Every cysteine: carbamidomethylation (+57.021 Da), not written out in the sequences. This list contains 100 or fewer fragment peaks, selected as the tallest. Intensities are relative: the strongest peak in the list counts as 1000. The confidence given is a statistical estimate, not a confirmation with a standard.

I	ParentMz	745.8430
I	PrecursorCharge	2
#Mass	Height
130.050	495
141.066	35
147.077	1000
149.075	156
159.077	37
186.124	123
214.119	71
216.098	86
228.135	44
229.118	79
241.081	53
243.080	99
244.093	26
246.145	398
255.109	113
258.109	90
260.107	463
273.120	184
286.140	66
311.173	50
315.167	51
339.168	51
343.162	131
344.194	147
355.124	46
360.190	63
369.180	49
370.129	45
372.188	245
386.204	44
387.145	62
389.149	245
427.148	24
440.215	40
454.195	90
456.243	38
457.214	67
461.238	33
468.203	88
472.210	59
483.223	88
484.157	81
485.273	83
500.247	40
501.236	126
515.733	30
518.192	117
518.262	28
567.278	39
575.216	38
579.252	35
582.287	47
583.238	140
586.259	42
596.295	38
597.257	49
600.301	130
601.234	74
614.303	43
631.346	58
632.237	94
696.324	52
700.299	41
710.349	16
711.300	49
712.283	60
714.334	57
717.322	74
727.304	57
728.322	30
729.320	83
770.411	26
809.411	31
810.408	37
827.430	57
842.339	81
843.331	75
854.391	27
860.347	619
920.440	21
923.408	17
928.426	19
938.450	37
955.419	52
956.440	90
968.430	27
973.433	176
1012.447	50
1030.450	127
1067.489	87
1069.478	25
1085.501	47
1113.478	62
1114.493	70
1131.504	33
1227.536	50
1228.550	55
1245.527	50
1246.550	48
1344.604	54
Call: MQEEGGLDLGTNVQ
Probability: 99%
Chemical formula: C60H99N17O25S | Monoisotopic mass: 1489.6719 Da | Bonds covered: 11 of 13 | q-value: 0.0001 | Residues the ladder does not order: M1-Q2, L7-D8
Fragment matches:
147.077  y1
246.145  y2
360.190  y3
461.238  y4
518.262  y5
631.346  y6
260.107  b2
389.149  b3
518.192  b4
575.216  b5
632.237  b6
860.347  b8
973.433  b9
1030.450  b10
1131.504  b11
1245.527  b12
1344.604  b13
130.050  y1-NH3
228.135  y2-H2O
229.118  y2-NH3
343.162  y3-NH3
500.247  y5-H2O
501.236  y5-NH3
1085.501  y11-NH3
243.080  b2-NH3
727.304  b7-H2O
842.339  b8-H2O
843.331  b8-NH3
955.419  b9-H2O
1012.447  b10-H2O
1113.478  b11-H2O
1227.536  b12-H2O
141.066  int. GT-H2O
159.077  int. GT
186.124  int. NV-CO
214.119  int. NV
216.098  int. TN
244.093  int. EGG
255.109  int. GTN-H2O
258.109  int. QE
273.120  int. GTN
286.140  int. GLD
315.167  int. TNV
372.188  int. GTNV
386.204  int. LGTN
1228.550  b12-H2O 13C

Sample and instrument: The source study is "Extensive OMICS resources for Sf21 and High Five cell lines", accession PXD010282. Species in the dataset: Spodoptera frugiperda and Trichoplusia ni. Sample conditions: strain: High Five; material: cells; extract: tryptic peptides, high pH reversed-phase prefractionated; method: MaxQuant Andromeda peak list, HCD FTMS. Digestion enzyme: trypsin. Processing: isotope clusters collapsed and converted to charge 1; other peaks left as measured.